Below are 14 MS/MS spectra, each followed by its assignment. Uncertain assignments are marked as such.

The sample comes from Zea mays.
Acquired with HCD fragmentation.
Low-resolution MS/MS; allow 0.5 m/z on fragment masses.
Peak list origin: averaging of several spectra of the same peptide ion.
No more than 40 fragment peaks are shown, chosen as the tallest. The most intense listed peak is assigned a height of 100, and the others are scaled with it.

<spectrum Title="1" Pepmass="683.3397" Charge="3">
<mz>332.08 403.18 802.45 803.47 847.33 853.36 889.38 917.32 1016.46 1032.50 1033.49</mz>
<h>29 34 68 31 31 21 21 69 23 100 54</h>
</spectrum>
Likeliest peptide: M(+15.99)GFYPYAAVTEESAIAALK, low
Matched peaks: {"802.45": "y8", "803.47": "y8 isotope", "889.38": "a8", "917.32": "b8", "1016.46": "b9", "1032.50": "y10", "1033.49": "y10 isotope"}

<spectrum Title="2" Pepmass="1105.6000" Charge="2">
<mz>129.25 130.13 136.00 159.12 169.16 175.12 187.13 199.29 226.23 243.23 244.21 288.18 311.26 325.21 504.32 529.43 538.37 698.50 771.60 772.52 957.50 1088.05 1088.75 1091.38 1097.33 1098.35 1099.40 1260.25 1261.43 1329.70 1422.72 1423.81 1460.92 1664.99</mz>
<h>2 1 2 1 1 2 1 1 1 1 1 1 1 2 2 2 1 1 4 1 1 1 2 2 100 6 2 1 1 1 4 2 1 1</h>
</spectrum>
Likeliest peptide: QGRPVVIGGPFSEDIEQIIR, fairly high
Order not shown by the fragments: Q1-D14, I15-E16, Q17-I19
Matched peaks: {"175.12": "y1", "529.43": "y4", "771.60": "y6", "772.52": "y6 isotope", "1422.72": "b14-17", "1423.81": "b14-17 isotope"}

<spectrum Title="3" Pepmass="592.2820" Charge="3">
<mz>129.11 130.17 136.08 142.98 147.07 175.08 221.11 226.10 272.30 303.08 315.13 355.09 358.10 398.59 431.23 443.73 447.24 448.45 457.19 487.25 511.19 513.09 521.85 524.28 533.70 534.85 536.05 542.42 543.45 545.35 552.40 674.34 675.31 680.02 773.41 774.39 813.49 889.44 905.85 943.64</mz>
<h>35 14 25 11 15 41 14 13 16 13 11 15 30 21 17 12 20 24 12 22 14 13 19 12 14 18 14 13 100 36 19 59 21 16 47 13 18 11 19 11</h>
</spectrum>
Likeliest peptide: NDQVSNSSGLVENQQR, high
Order not shown by the fragments: N1-Q3, S5-S8
Matched peaks: {"175.08": "y1", "303.08": "y2", "358.10": "b3", "431.23": "y3", "443.73": "y7^2+", "457.19": "b4", "542.42": "b11-18^2+", "545.35": "y4", "674.34": "y5", "675.31": "y5 isotope", "773.41": "y6", "774.39": "y6 isotope", "889.44": "b9", "943.64": "y8"}

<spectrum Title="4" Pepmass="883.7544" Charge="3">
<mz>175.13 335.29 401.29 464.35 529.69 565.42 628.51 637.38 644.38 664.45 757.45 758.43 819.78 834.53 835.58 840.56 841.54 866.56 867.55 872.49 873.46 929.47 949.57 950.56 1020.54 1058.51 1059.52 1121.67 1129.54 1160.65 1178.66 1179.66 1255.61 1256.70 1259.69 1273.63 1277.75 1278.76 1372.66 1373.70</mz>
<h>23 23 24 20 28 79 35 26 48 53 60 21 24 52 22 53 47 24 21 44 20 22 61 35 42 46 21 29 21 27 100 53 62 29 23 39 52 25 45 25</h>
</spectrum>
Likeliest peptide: REDGGELN(+0.98)GEAGSVVGTADGIVTETSK, high
Order not shown by the fragments: R1-D3, G4-E6, G12-S13, G20-I21, T25-K27
Matched peaks: {"335.29": "y3", "401.29": "b3", "464.35": "y4", "529.69": "b10^2+", "565.42": "y5", "628.51": "b13-18^2+", "637.38": "b13^2+", "644.38": "b6", "664.45": "y6", "757.45": "b7", "758.43": "b7 isotope", "834.53": "y8", "835.58": "y8 isotope", "872.49": "b8", "873.46": "b8 isotope", "929.47": "b9", "949.57": "y9", "950.56": "y9 isotope", "1020.54": "y10", "1058.51": "b10", "1059.52": "b10 isotope", "1121.67": "y11", "1129.54": "b11", "1160.65": "y12-18", "1178.66": "y12", "1179.66": "y12 isotope", "1255.61": "b13-18", "1256.70": "b13-18 isotope", "1259.69": "y13-18", "1273.63": "b13", "1277.75": "y13", "1278.76": "y13 isotope", "1372.66": "b14", "1373.70": "b14 isotope"}

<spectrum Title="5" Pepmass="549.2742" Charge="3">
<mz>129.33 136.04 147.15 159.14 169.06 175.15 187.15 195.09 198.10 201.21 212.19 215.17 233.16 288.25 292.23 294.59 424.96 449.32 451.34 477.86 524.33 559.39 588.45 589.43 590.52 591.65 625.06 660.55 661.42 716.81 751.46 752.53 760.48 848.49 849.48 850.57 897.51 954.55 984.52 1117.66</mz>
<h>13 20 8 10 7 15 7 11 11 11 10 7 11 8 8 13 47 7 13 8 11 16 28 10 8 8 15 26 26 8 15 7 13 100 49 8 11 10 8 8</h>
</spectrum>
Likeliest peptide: NPNSAGSAVPYHYLR, high
Order not shown by the fragments: N1-P2, N3-V9
Matched peaks: {"136.04": "imm. Y", "175.15": "y1", "195.09": "b2-17", "212.19": "b2", "288.25": "y2", "424.96": "y6^2+", "451.34": "y3", "524.33": "b6-17", "588.45": "y4", "589.43": "y4 isotope", "751.46": "y5", "752.53": "y5 isotope", "848.49": "y6", "849.48": "y6 isotope"}

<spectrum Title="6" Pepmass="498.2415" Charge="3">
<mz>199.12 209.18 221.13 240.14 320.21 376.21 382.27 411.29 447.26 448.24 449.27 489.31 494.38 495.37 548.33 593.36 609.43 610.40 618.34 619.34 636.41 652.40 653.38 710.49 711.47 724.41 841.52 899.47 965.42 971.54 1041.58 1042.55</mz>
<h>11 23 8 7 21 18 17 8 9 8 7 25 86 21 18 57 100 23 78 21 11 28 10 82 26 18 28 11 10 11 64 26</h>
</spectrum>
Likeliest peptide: NVTHAEMTDLFSK, fairly high
Order not shown by the fragments: N1-H4, A5-E6, L10-K13
Matched peaks: {"494.38": "y4", "609.43": "y5", "610.40": "y5 isotope", "652.40": "b6", "653.38": "b6 isotope", "710.49": "y6", "711.47": "y6 isotope", "841.52": "y7", "1041.58": "y9", "1042.55": "y9 isotope"}

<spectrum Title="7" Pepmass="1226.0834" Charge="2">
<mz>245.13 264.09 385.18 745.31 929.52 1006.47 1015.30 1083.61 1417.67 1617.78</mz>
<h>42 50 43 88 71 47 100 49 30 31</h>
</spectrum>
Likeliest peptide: LAGYPTTLNEDEAM(+15.99)LADGSLEPK, low
Matched peaks: {"745.31": "y7", "929.52": "y9", "1617.78": "b15-18 or y15-17"}

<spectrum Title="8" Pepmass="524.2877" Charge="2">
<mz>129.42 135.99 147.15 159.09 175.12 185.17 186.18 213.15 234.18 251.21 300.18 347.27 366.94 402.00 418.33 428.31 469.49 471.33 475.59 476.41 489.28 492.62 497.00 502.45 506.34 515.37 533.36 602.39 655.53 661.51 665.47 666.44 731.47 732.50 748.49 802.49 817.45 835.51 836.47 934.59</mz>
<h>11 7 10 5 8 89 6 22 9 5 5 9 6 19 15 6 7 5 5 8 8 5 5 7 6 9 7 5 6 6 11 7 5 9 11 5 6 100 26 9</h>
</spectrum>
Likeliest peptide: LVSSQDALSK, high
Order not shown by the fragments: none
Matched peaks: {"147.15": "y1", "185.17": "a2", "213.15": "b2", "234.18": "y2", "300.18": "b3", "347.27": "y3", "418.33": "y4", "533.36": "y5", "602.39": "a6", "661.51": "y6", "731.47": "y7-17", "748.49": "y7", "817.45": "y8-18", "835.51": "y8", "836.47": "y8 isotope", "934.59": "y9"}

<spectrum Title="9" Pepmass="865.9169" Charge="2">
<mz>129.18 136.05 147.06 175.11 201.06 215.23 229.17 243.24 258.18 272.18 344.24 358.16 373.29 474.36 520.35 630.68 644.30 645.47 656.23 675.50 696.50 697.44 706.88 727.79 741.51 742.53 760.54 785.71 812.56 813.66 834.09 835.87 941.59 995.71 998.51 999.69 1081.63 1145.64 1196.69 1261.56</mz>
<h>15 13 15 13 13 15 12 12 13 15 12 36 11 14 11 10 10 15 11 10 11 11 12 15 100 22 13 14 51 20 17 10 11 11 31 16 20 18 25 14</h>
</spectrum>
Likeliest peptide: LEDLDM(+15.99)GEAPGLTTPR, high
Order not shown by the fragments: L1-E2, L4-D5, G11-L12
Matched peaks: {"175.11": "y1", "215.23": "a2", "243.24": "b2", "272.18": "y2", "358.16": "b3", "373.29": "y3", "474.36": "y4", "644.30": "y6", "741.51": "y7", "742.53": "y7 isotope", "812.56": "y8", "813.66": "y8 isotope", "941.59": "y9", "998.51": "y10", "999.69": "y10 isotope", "1145.64": "y11"}

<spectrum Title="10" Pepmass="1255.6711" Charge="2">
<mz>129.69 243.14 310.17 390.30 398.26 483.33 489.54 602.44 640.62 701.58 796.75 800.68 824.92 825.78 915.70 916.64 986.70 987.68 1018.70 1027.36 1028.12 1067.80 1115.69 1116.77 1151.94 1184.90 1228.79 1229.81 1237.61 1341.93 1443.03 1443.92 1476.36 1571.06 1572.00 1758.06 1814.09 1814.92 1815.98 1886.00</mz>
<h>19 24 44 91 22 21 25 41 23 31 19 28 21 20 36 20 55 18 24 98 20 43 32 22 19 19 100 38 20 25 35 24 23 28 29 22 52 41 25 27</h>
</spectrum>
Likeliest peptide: LTLEPAAGGEQ(+0.98)TILEADVVLVSAGR, high
Order not shown by the fragments: L1-A6, A7-G8, G9-E10, S22-R25
Matched peaks: {"390.30": "y4", "489.54": "y5", "602.44": "y6", "701.58": "y7", "800.68": "y8", "915.70": "y9", "916.64": "y9 isotope", "986.70": "y10", "987.68": "y10 isotope", "1018.70": "y21-18^2+", "1115.69": "y11", "1116.77": "y11 isotope", "1228.79": "y12", "1229.81": "y12 isotope", "1341.93": "y13", "1443.03": "y14", "1443.92": "y14 isotope", "1572.00": "y15", "1758.06": "y17", "1886.00": "y19"}

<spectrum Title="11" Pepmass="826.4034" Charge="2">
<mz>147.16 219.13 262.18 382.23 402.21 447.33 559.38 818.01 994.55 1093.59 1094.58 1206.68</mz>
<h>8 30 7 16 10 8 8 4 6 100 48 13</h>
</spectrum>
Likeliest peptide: M(+15.99)VQALPQYSDQIDK, fairly high
Order not shown by the fragments: M1-A4, P6-I12
Matched peaks: {"147.16": "y1", "219.13": "a2", "262.18": "y2", "559.38": "b5", "1093.59": "y9", "1094.58": "y9 isotope", "1206.68": "y10"}

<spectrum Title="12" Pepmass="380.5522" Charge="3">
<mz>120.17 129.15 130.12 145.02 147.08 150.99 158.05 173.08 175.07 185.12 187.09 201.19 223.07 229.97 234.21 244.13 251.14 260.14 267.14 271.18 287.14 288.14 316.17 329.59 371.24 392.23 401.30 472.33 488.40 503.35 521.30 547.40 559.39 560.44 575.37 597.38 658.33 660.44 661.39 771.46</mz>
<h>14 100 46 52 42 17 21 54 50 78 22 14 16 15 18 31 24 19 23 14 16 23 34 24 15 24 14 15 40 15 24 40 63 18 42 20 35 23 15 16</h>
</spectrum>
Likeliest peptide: LVGVLHETGSK, high
Order not shown by the fragments: L1-V4, T8-G9
Matched peaks: {"129.15": "y1-18", "147.08": "y1", "185.12": "a2", "234.21": "y2", "329.59": "y6^2+", "392.23": "y4", "488.40": "b10-18^2+", "521.30": "y5", "658.33": "y6", "771.46": "y7"}

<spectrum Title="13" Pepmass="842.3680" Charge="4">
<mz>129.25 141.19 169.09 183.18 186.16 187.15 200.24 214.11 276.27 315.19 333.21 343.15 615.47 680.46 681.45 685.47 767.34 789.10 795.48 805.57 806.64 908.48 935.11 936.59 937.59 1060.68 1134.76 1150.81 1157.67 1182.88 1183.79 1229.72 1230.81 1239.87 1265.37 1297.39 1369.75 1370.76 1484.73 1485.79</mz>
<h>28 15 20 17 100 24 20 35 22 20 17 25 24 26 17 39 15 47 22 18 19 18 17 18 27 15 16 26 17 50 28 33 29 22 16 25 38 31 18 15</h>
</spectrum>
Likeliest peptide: NVEGFQVDNPFTNMHEMM(+15.99)PSHLDFEEQK, very low; else NVEGFQVDNPFTNMHEM(+15.99)MPSHLDFEEQK, very low; else NVEGFQVDNPFTNM(+15.99)HEMMPSHLDFEEQK, very low
Matched peaks, assuming the first: {"129.25": "y1-18", "186.16": "a2", "214.11": "b2", "315.19": "a3", "343.15": "b3", "615.47": "y10^2+", "680.46": "y5", "789.10": "y19^3+", "795.48": "y6", "908.48": "y7", "1060.68": "y17^2+ or b18-18^2+", "1182.88": "y19^2+", "1229.72": "y10", "1230.81": "y10 isotope", "1239.87": "y20^2+", "1297.39": "y21^2+"}

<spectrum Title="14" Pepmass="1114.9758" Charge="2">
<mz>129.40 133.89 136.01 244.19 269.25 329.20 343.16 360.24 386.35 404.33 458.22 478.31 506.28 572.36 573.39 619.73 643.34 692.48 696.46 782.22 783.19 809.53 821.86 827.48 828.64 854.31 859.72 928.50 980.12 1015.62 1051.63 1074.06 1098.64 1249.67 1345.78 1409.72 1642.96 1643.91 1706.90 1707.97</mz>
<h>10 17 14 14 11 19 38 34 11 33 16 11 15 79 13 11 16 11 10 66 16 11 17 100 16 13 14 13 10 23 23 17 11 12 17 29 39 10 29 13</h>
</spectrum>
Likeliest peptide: QAC(+57.02)YPSLC(+57.02)SM(+15.99)STPSAPAC(+57.02)PK, high
Order not shown by the fragments: Q1-C3, P5-L7, S9-M10, P13-S14, P16-A17, P19-K20
Matched peaks: {"244.19": "y2", "343.16": "b3-17", "360.24": "b3", "386.35": "y3-18", "404.33": "y3", "458.22": "y4-17", "506.28": "b4-17", "572.36": "y5", "573.39": "y5 isotope", "643.34": "y6", "696.46": "y13-18^2+", "809.53": "y8-18", "827.48": "y8", "828.64": "y8 isotope", "854.31": "y16^2+", "928.50": "y9", "1015.62": "y10", "1249.67": "y12", "1409.72": "y13", "1706.90": "y16", "1707.97": "y16 isotope"}